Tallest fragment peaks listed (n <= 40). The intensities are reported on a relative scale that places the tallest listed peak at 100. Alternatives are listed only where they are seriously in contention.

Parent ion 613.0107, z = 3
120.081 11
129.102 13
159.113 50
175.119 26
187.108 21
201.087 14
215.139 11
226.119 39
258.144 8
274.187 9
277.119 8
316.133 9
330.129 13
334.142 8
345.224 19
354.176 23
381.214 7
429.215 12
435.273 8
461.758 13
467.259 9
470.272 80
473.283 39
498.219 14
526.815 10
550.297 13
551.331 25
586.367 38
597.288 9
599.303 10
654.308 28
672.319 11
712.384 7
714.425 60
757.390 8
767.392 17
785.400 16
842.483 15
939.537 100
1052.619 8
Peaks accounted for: 175.119: y1, 274.187: y2, 345.224: y3, 473.283: y4, 586.367: y5, 714.425: y6, 842.483: y7, 939.537: y8, 470.272: y8++, 1052.619: y9, 526.815: y9++, 187.108: b2, 258.144: b3, 672.319: b7, 785.400: b8, 461.758: y8-NH3++, 498.219: b5-H2O, 597.288: b6-H2O, 654.308: b7-H2O, 767.392: b8-H2O, 159.113: a2, 201.087: int(AE), 226.119: int(PQ), 330.129: int(AEE), 354.176: int(PQQ), 467.259: int(LPQQ)
ID: SVAEEVGLLPQQIQAVR
Est. probability: 99%
Not ruled out: none found
Calculated mass: 1836.0105 Da
Mass error: -0.1 ppm
Bonds covered: 12 of 16
Measured neutral mass: 1836.010 Da
Residues whose order the peaks leave open: S1-V2, E4-G7

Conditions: Sample from Homo sapiens. Fragmentation method: HCD.